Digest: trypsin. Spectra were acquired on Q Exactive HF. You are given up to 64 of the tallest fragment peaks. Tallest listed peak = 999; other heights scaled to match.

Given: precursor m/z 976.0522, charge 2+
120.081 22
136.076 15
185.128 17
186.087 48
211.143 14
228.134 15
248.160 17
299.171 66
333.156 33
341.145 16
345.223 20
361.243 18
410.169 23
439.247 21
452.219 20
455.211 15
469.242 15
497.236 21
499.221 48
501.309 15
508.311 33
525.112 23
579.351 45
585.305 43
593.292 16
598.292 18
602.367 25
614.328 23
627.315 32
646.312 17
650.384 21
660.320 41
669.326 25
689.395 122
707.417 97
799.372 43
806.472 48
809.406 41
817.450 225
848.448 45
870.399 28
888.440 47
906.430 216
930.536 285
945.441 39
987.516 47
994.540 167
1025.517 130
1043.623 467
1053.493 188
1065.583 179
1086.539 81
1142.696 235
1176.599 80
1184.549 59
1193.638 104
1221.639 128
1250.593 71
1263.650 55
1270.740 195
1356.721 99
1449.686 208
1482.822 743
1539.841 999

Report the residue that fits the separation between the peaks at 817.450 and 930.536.
Spacing 113.086 -> leucine or isoleucine (L/I), residue mass 113.084.

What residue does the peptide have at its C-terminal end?
Arginine, symbol R.

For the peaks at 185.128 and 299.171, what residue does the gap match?
The distance between the peaks is 114.043, which fits the residue mass of asparagine (N), 114.043.

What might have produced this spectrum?
ALNLGPDQVLLQSTGVIGR (confidence 0.99)

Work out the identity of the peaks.
185.128 is b2, 228.134 is internal LN, 299.171 is b3, 341.145 is internal PDQ, 345.223 is y3, 501.309 is y5, 602.367 is y6, 689.395 is y7, 809.406 is b8, 817.450 is y8, 930.536 is y9, 1043.623 is y10, 1142.696 is y11, 1270.740 is y12, 1482.822 is y14, 1539.841 is y15

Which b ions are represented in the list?
b2, b3 and b8.

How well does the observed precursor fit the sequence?
The error is 0.0 ppm, given a calculated m/z of 976.0522.

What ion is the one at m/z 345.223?
What appears at m/z 345.223 is y3, namely the last 3 residues (IGR), charge 1+.